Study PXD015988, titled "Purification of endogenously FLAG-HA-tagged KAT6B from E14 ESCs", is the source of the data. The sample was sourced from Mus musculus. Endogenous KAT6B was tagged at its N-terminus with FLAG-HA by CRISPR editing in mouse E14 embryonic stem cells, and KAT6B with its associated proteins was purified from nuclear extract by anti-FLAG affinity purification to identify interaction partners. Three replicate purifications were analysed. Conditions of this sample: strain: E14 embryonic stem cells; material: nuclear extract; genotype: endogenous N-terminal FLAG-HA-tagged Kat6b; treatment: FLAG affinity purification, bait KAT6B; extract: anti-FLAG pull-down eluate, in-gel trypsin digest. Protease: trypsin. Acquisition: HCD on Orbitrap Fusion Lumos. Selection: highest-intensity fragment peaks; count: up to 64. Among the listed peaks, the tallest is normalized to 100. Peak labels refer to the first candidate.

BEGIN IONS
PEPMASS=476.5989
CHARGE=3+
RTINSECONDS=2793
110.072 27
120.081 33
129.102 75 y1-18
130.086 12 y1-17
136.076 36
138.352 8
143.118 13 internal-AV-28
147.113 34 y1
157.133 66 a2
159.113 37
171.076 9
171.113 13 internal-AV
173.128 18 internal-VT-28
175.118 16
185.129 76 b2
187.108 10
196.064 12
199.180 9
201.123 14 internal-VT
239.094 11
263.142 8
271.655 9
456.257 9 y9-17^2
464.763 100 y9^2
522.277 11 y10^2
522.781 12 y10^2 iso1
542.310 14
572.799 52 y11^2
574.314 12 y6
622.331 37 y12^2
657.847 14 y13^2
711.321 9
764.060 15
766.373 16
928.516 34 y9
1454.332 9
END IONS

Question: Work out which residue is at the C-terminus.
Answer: The residue is lysine (K).

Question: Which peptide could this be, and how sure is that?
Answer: LAVTDPTRPGATTK (high, 99%)

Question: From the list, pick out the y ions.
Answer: y1, y6, y9, y10, y11, y12 and y13.

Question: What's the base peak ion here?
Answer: m/z 464.763 is identified as y9^2, representing the last 9 residues (PTRPGATTK), charge 2+.